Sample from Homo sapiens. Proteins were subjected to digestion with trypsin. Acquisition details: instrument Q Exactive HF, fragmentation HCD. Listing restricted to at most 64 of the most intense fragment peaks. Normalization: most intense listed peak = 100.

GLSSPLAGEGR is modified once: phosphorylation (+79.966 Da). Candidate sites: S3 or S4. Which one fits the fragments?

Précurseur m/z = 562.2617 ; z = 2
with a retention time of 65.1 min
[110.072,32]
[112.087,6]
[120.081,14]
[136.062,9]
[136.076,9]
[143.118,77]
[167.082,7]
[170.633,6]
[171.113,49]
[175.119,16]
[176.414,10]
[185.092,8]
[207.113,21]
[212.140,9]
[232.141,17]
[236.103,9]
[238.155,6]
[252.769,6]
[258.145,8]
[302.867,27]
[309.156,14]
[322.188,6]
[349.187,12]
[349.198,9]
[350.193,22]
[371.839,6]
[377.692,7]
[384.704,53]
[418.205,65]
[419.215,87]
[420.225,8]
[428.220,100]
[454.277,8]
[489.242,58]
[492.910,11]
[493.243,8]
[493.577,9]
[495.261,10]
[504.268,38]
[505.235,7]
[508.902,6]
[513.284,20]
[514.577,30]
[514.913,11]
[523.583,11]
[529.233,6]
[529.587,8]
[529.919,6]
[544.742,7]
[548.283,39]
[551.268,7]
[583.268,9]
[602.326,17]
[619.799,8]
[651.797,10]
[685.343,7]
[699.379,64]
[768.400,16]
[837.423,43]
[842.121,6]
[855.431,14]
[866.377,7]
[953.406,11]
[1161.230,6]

S4 is the modified position, so the peptide reads GLSS(ph)PLAGEGR. b3 at 258.145 and y8 at 866.377 will fit S4 but will not fit S3.

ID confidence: 99%
Ion assignments:
m/z 175.119: y1
m/z 232.141: y2
m/z 418.205: y4
m/z 489.242: y5
m/z 602.326: y6
m/z 699.379: y7
m/z 350.193: y7++
m/z 866.377: y8
m/z 953.406: y9
m/z 171.113: b2
m/z 258.145: b3
m/z 768.400: y8-H3PO4
m/z 384.704: y8-H3PO4++
m/z 855.431: y9-H3PO4
m/z 428.220: y9-H3PO4++
m/z 143.118: a2
m/z 112.087: R-NH3 immonium